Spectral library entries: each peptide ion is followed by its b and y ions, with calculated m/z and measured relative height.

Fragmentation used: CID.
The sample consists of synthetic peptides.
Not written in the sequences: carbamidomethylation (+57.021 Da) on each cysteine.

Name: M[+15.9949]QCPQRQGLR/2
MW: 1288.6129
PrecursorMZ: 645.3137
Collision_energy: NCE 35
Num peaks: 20
276.101 48 b2
288.203 10 y2
345.224 38 y3
409.176 19 b6^2
427.751 52 y7^2
436.132 76 b3
473.283 86 y4
501.716 14 b8^2
507.767 62 y8^2
533.185 10 b4
558.258 62 b9^2
571.796 90 y9^2
629.384 62 y5
661.243 19 b5
817.344 52 b6
854.495 29 y7
945.403 43 b7
1014.526 14 y8
1115.508 100 b9
1142.585 5 y9

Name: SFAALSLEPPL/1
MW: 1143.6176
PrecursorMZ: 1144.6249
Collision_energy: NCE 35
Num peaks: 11
326.207 8 y3
377.182 2 b4
455.250 2 y4
490.266 6 b5
577.298 4 b6
655.366 4 y6
690.382 6 b7
819.425 100 b8
910.524 1 y9
916.477 7 b9
1013.530 2 b10

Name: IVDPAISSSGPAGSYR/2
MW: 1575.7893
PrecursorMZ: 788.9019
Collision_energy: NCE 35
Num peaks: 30
328.187 8 b3
338.182 4 y2
397.693 2 y8^2
425.239 5 b4
441.209 2 y9^2
482.236 7 y4
484.725 5 y10^2
496.277 13 b5
541.267 2 y11^2
553.273 5 y5
609.361 43 b6
625.312 82 y13^2
650.326 28 y6
682.826 61 y14^2
696.393 17 b7
707.347 52 y7
732.360 25 y15^2
794.379 13 y8
870.457 12 b9
881.411 32 y9
927.478 15 b10
968.443 100 y10
1024.531 2 b11
1081.527 23 y11
1095.568 6 b12
1152.589 6 b13
1239.622 2 b14
1249.617 25 y13
1364.644 18 y14
1402.685 3 b15

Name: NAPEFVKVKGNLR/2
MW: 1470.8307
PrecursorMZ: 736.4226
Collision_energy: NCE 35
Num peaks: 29
283.140 1 b3
288.203 4 y2
343.719 5 y6^2
393.711 1 b7^2
402.246 2 y3
412.183 1 b4
443.245 1 b8^2
457.301 7 y8^2
459.267 17 y4
507.293 1 b9^2
530.835 13 y9^2
559.251 5 b5
587.362 20 y5
592.825 6 b11^2
595.356 3 y10^2
643.883 100 y11^2
649.367 3 b12^2
658.320 9 b6
679.401 18 y12^2
686.431 22 y6
786.414 2 b7
814.526 22 y7
885.483 8 b8
913.594 13 y8
1013.578 5 b9
1060.663 8 y9
1189.705 3 y10
1286.758 8 y11
1297.726 3 b12

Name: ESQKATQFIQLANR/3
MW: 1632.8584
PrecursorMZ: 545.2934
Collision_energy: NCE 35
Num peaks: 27
175.119 2 y1
237.121 1 b4^2
272.640 2 b5^2
289.162 13 y2
301.174 8 y5^2
345.140 1 b3
357.716 10 y6^2
360.199 58 y3
387.193 3 b7^2
431.251 9 y7^2
460.727 17 b8^2
473.283 45 y4
495.280 9 y8^2
517.269 44 b9^2
581.299 21 b10^2
601.342 100 y5
637.841 25 b11^2
645.320 4 b6
673.359 14 b12^2
709.399 4 y12^2
714.426 11 y6
730.381 3 b13^2
773.379 4 b7
861.494 7 y7
920.447 9 b8
989.553 2 y8
1033.531 4 b9

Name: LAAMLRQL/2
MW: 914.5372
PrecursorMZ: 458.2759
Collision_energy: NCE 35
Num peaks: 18
132.102 2 y1
185.128 39 b2
256.166 23 b3
260.160 7 y2
328.699 3 b6^2
330.697 3 y5^2
366.215 19 y6^2
387.206 21 b4
392.729 47 b7^2
401.734 13 y7^2
416.262 34 y3
500.290 16 b5
529.346 62 y4
656.391 17 b6
660.386 35 y5
731.423 100 y6
784.450 20 b7
802.460 11 y7

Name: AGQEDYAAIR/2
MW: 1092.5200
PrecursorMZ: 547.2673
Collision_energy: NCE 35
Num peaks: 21
175.119 26 y1
257.124 14 b3
288.203 32 y2
297.174 2 y5^2
354.687 6 y6^2
359.240 53 y3
386.167 25 b4
419.209 4 y7^2
430.277 66 y4
483.238 94 y8^2
501.194 31 b5
511.749 32 y9^2
593.341 62 y5
664.257 18 b6
708.367 85 y6
735.294 28 b7
806.332 20 b8
837.410 100 y7
919.416 32 b9
965.469 4 y8
1022.490 1 y9

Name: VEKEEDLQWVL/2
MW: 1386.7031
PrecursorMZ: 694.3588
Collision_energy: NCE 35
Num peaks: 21
229.118 2 b2
231.170 5 y2
357.213 6 b3
417.250 10 y3
486.256 4 b4
545.308 17 y4
579.277 29 b9^2
580.303 9 y9^2
615.298 60 b5
628.812 100 b10^2
644.825 1 y10^2
658.392 6 y5
730.325 6 b6
773.419 2 y6
843.409 20 b7
902.462 2 y7
971.468 34 b8
1031.504 2 y8
1157.547 22 b9
1159.599 6 y9
1256.616 2 b10

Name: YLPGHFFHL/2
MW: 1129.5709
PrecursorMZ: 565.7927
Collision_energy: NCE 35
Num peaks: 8
277.155 7 b2
350.682 3 y5^2
416.229 2 y3
427.719 100 y7^2
484.261 1 y8^2
500.245 8 b8^2
757.378 1 y6
854.431 32 y7

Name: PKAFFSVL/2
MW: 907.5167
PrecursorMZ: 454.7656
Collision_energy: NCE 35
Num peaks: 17
132.102 12 y1
226.155 15 b2
231.170 36 y2
296.168 4 b5^2
297.192 6 b3
318.202 11 y3
339.684 6 b6^2
389.218 100 b7^2
406.239 3 y7^2
444.261 24 b4
465.271 12 y4
591.329 37 b5
612.339 24 y5
678.361 53 b6
683.376 8 y6
777.429 72 b7
811.471 6 y7

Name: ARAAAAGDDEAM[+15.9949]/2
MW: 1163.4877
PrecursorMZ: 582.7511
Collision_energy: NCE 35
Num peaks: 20
166.053 6 y1
237.090 20 y2
299.183 3 b3
366.133 3 y3
370.220 13 b4
441.257 46 b5
464.710 5 b10^2
481.160 3 y4
500.228 42 b11^2
512.294 43 b6
569.315 6 b7
653.208 50 y6
684.342 6 b8
724.245 36 y7
795.283 9 y8
799.369 19 b9
866.320 3 y9
928.412 55 b10
937.357 12 y10
999.449 100 b11